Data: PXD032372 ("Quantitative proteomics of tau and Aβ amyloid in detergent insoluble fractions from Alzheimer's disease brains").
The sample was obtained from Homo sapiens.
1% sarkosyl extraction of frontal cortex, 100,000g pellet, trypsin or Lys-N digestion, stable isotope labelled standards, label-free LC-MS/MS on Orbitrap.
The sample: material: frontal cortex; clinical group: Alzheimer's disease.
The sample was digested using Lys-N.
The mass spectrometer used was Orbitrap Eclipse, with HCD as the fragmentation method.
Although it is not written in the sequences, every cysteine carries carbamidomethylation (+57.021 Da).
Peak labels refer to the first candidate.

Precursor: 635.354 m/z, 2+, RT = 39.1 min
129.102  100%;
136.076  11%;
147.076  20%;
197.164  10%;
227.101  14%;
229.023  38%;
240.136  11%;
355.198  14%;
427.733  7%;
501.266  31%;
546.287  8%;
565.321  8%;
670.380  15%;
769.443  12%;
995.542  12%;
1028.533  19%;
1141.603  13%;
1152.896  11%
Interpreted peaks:
147.076	y1 +Q
501.266	y4 +PEK
1028.533	y9
1141.603	y10 +I
670.380	b6
769.443	b7 +V
995.542	b9 +PE
355.198	internal PEK
What it could be:
- KIALEDVPEKQ - secure
Modifications: none | Molecular formula: C56H96N14O19 | Matched intensity: 39% | Bond coverage: 6 of 10 | From protein: mRNA cap guanine-N(7) methyltransferase (RNMT, O43148) | Protein's organism: Homo sapiens